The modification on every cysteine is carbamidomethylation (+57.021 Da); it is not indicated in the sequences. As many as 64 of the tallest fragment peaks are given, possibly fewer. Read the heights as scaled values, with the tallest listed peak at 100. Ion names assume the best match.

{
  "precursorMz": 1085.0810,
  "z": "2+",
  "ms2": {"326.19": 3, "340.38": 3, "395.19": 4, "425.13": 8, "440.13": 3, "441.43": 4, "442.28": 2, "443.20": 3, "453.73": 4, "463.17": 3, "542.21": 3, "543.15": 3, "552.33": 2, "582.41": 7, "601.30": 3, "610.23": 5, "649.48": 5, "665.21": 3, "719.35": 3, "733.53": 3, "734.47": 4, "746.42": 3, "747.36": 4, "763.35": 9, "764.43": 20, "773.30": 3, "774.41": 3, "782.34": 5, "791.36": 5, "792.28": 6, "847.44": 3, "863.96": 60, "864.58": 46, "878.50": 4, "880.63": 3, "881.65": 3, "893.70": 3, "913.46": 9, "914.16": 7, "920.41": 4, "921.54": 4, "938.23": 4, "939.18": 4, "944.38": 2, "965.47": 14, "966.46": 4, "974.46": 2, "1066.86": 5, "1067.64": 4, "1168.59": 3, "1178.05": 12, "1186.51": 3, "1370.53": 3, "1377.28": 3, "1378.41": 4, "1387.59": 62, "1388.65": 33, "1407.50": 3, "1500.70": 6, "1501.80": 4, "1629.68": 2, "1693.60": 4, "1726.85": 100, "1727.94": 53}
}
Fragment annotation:
1726.85: y(16)
1387.59: y(13)
863.96: y(16)^2+
1727.94: y(16) 13C
1388.65: y(13) 13C
764.43: b(7)-H2O
965.47: y(9)
763.35: y(7)
913.46: y(17)^2+
425.13: b(4)-H2O
1500.70: y(14)
782.34: b(7)
966.46: y(9) 13C
878.50: y(8)
1501.80: y(14) 13C
443.20: b(4)
1186.51: b(11)-H2O
746.42: y(7)-NH3
326.19: b(3)-H2O
974.46: b(9)-H2O
1629.68: y(15)
Matches: {"IETVPELPLVISDSAESIEK": "99%"}
Modifications: none
Elemental formula: C96H161N21O35
Monoisotopic mass: 2168.1464 Da
Error: +0.5 ppm
Backbone bonds with an ion: 8 of 19
Neutral mass: 2168.147 Da

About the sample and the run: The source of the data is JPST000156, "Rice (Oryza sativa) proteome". Organism: Oryza sativa. Sample conditions: material: undifferentiated cultured cells; extract: tryptic digest. The peptides result from digestion with trypsin. Source instrument: LTQ Orbitrap. Fragment tolerance: 0.5 m/z.